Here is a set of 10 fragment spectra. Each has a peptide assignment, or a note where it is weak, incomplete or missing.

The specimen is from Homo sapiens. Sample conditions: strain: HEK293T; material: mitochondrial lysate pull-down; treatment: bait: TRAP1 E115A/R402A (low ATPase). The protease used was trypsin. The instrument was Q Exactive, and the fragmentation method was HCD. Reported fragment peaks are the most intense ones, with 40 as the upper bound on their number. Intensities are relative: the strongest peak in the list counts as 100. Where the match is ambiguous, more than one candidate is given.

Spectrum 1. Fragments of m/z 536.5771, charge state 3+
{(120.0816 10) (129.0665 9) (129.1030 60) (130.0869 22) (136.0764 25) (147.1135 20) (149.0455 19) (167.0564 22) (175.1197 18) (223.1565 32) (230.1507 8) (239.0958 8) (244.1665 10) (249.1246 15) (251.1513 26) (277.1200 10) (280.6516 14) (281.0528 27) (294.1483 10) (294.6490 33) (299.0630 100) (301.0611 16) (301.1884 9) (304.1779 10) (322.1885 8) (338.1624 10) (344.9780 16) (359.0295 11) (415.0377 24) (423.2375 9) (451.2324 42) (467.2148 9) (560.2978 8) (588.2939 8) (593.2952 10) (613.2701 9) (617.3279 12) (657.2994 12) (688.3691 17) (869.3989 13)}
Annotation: 147.1135 y1+ +K | 294.1483 y2+ +M[Oxidation] | 657.2994 y5+ +YEA | 251.1513 b2+ +HL | 322.1885 b3+ +A | 451.2324 b4+ +E | 588.2939 b5+ +H | 294.6490 b5++ | 338.1624 b6++ +S | 129.1030 y1-H2O+ | 130.0869 y1-NH3+ | 230.1507 y2-CH4SO+ | 277.1200 y2-NH3+ | 301.1884 y3-CH4SO+ | 593.2952 y5-CH4SO+ | 304.1779 b3-H2O+ | 467.2148 b8-H2O++ | 613.2701 b10-H2O++ | 223.1565 a2+ | 423.2375 a4+ | 560.2978 a5+ | 136.0764 imm Y
Peptide call: HLAEHSP[Oxidation]YYEAM[Oxidation]K
P(correct): 70%
Alternative assignments: something else - 30%

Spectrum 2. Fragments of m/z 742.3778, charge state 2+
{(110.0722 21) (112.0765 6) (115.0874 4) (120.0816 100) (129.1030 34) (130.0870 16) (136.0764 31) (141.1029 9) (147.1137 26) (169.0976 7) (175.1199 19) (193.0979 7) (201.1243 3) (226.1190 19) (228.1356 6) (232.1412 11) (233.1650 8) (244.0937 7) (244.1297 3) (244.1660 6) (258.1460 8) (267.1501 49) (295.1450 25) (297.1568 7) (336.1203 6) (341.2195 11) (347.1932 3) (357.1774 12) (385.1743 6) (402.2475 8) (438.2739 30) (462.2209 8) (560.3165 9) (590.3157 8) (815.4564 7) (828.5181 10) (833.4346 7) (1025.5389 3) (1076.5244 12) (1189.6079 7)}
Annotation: 147.1137 y1+ +K | 347.1932 y3+ +AE | 462.2209 y4+ +D | 590.3157 y5+ +K | 833.4346 y7+ +SK[Formyl] | 1076.5244 y9+ +DQ | 1189.6079 y10+ +I | 295.1450 b2+ +FF | 129.1030 y1-H2O+ | 130.0870 y1-NH3+ | 258.1460 y2-H2O+ | 267.1501 a2+ | 226.1190 int SK[Formyl]-H2O | 244.0937 int DQ | 244.1297 int SK[Formyl] | 357.1774 int IDQ | 120.0816 imm F
Peptide call: FFIDQSK[Formyl]KDAEK
P(correct): 75%
Alternative assignments: FFIDQS[Formyl]KKDAEK - 15%

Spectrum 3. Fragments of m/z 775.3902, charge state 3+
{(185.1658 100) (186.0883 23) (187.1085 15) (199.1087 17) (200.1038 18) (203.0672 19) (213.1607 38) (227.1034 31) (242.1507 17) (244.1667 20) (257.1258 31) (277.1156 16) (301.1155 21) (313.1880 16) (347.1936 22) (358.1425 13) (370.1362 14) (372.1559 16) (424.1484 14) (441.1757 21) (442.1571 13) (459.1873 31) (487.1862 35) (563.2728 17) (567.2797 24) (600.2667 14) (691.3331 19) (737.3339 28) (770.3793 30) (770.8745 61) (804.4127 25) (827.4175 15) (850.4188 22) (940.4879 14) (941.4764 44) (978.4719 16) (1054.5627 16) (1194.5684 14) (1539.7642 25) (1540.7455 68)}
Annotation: 347.1936 y3+ +AEK | 563.2728 y5+ +TN[Deamidated] | 691.3331 y6+ +Q | 804.4127 y7+ +L | 941.4764 y8+ +H | 1054.5627 y9+ +I | 1540.7455 y13+ | 770.8745 y13++ | 827.4175 y14++ +L | 213.1607 b2+ +LV | 185.1658 a2+ | 186.0883 int GQ | 187.1085 int VS | 199.1087 int PE-CO | 200.1038 int QA | 203.0672 int SD | 227.1034 int PE | 242.1507 int LQ | 257.1258 int GQA | 301.1155 int DGQ | 313.1880 int QAL | 372.1559 int DGQA | 487.1862 int PEME | 737.3339 int PEMEIH
Peptide call: LVSDGQALPEMEIHLQTN[Deamidated]AEK
P(correct): 85%
Alternative assignments: something else - 15%

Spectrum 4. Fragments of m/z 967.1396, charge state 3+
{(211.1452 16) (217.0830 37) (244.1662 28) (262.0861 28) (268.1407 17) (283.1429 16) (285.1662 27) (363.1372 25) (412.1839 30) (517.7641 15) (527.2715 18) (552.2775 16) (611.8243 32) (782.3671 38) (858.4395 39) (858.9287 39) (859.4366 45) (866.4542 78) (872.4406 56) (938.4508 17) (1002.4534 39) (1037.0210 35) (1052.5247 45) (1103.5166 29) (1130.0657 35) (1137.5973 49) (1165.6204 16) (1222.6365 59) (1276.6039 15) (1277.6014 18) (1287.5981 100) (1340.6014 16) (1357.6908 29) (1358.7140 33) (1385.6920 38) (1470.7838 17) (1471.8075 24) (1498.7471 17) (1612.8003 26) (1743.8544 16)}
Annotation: 552.2775 y4+ | 285.1662 b2+ +QR | 866.4542 b8+ | 1052.5247 b9+ +W | 1165.6204 b10+ +I | 1222.6365 b11+ +G | 611.8243 b11++ | 268.1407 b2-NH3+ | 517.7641 b9-H2O++ | 283.1429 int PGQ
Peptide call: QRPGQGLEWIGRIHPSDSDTN[Deamidated]YNQK via the M+2 peak
P(correct): 70%
Alternative assignments: QRPGQGLEWIGRIHPSDSDTNYNQK via the M+3 peak - 10%; something else - 20%

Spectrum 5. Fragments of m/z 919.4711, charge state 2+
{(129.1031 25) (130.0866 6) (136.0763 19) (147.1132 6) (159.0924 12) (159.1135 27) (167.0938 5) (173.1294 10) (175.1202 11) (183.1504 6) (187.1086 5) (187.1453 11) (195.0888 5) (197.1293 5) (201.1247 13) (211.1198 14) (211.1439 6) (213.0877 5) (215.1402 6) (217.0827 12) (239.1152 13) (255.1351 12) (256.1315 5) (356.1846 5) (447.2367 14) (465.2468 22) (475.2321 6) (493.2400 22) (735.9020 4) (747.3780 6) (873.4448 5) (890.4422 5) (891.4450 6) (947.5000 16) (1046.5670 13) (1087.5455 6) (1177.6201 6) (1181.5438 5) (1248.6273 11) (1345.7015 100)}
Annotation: 175.1202 y1+ +R | 747.3780 y7+ | 947.5000 y9+ +TV | 1046.5670 y10+ +V | 1177.6201 y11+ +M | 1248.6273 y12+ +A | 1345.7015 y13+ +P | 255.1351 b2+ +[Delta:H(2)C(2)]-LD | 356.1846 b3+ +T | 493.2400 b4+ +H | 891.4450 b8+ | 465.2468 y9-H2O++ | 475.2321 b4-H2O+ | 873.4448 b8-H2O+ | 173.1294 int VT-CO | 201.1247 int VT | 211.1198 int TH-CO | 217.0827 int DT | 239.1152 int TH
Peptide call: [Delta:H(2)C(2)]-LDTHPAMVTVLEMGAAR
P(correct): 85%
Alternative assignments: something else - 15%

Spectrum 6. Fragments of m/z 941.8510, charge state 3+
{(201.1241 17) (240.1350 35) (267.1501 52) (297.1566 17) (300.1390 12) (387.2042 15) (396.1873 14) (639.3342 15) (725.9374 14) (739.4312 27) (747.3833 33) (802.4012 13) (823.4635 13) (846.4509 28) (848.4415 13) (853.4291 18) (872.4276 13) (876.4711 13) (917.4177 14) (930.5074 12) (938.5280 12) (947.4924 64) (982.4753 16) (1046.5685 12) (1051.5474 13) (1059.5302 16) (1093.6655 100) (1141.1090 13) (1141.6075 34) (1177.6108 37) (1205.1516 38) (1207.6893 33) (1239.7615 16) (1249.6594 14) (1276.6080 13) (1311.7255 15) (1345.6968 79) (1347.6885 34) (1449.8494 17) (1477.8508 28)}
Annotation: 747.3833 y7+ | 846.4509 y8+ +V | 947.4924 y9+ +T | 1046.5685 y10+ +V | 1177.6108 y11+ +M | 1345.6968 y13+ +PA | 1141.1090 y21++ | 1205.1516 y22++ +K | 1311.7255 y24++ +NV | 201.1241 b2+ +VT | 1477.8508 b13+ | 739.4312 b13++ | 823.4635 b15++ +PA | 938.5280 b17++ +MV | 297.1566 b3-H2O+ | 1449.8494 a13+ | 300.1390 int PAM | 1141.6075 y21++ isotope
Peptide call: VTNVKVTLRLDTHPAMVTVLEMGAAR via the M+1 peak
P(correct): 90%

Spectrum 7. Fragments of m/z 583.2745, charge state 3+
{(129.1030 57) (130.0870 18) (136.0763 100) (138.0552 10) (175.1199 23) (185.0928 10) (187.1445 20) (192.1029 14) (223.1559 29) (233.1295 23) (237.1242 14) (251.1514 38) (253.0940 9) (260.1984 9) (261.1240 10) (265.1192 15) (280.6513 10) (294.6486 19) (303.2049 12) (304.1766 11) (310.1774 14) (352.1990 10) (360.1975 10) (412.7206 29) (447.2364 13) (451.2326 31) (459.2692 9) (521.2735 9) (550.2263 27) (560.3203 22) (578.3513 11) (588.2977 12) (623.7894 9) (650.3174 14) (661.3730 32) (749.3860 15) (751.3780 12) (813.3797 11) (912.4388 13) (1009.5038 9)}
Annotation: 303.2049 y2+ +K[Formyl]K | 521.2735 y4+ +AM[Oxidation] | 650.3174 y5+ +E | 813.3797 y6+ +Y | 251.1514 b2+ +HL | 451.2326 b4+ +AE | 588.2977 b5+ +H | 294.6486 b5++ | 129.1030 y1-H2O+ | 130.0870 y1-NH3+ | 749.3860 y6-CH4SO+ | 1009.5038 y8-CH4SO+ | 304.1766 b3-H2O+ | 223.1559 a2+ | 136.0763 imm Y
Peptide call: HLAEHSPYYEAM[Oxidation]K[Formyl]K
P(correct): 90%

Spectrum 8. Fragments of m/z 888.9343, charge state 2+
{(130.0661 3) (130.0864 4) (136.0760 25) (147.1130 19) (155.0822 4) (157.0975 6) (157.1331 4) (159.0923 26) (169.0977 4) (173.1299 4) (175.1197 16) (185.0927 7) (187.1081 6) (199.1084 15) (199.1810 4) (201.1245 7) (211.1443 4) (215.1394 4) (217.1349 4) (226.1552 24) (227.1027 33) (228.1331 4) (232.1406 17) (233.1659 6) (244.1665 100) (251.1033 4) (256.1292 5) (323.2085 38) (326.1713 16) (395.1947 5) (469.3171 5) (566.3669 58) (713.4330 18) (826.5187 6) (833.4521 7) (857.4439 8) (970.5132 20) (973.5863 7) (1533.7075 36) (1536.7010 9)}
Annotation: 147.1130 y1+ +K | 244.1665 y2+ +P | 857.4439 b7+ | 970.5132 b8+ +I | 1533.7075 b12+ | 130.0864 y1-NH3+ | 226.1552 y2-H2O+ | 159.0923 imm W
Peptide call: [Acetyl]-RMNTLQAIWMMDPK
P(correct): 35%
Alternative assignments: something else - 65%

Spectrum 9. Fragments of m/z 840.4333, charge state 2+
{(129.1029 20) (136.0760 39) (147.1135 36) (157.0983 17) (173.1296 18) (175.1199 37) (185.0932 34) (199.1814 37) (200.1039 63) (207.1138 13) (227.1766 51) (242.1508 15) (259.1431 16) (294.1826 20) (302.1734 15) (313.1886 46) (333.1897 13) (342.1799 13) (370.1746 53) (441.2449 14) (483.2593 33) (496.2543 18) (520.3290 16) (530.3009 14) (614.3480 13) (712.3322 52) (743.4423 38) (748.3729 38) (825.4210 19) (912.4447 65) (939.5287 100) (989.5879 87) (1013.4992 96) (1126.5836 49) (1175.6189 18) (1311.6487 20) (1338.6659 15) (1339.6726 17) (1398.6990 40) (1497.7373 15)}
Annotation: 175.1199 y1+ +R | 333.1897 y3+ +AS | 496.2543 y4+ +Y | 712.3322 y6+ +SE | 825.4210 y7+ +L | 912.4447 y8+ +S | 1013.4992 y9+ +T | 1126.5836 y10+ +L | 1311.6487 y12+ +GQ | 1398.6990 y13+ +S | 748.3729 y14++ +P | 302.1734 int LTS | 370.1746 int PSGQ | 483.2593 int PSGQL | 136.0760 imm Y
Peptide call: ALPSGQLTSLSEYASR
P(correct): 99%

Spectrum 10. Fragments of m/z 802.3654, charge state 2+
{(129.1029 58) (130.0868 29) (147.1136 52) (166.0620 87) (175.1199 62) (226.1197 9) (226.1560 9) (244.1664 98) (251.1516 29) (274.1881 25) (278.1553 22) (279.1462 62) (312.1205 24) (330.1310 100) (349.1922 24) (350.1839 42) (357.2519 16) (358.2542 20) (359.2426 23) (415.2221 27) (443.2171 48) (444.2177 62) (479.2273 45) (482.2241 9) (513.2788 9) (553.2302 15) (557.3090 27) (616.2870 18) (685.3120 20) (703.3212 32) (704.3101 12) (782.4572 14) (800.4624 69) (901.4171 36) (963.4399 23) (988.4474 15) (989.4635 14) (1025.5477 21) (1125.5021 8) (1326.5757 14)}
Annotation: 147.1136 y1+ +K | 278.1553 y2+ +M | 349.1922 y3+ +A | 901.4171 y7+ | 988.4474 y8+ +S | 1125.5021 y9+ +H | 166.0620 b1+ +[Formyl]-H | 279.1462 b2+ +L | 350.1839 b3+ +A | 479.2273 b4+ +E | 616.2870 b5+ +H | 703.3212 b6+ +S | 963.4399 b8+ +PY | 482.2241 b8++ | 1326.5757 b11+ +YEA | 129.1029 y1-H2O+ | 130.0868 y1-NH3+ | 685.3120 b6-H2O+ | 251.1516 a2+ | 553.2302 int PYYE
Peptide call: [Formyl]-HLAEHSPYYEAMK
P(correct): 90%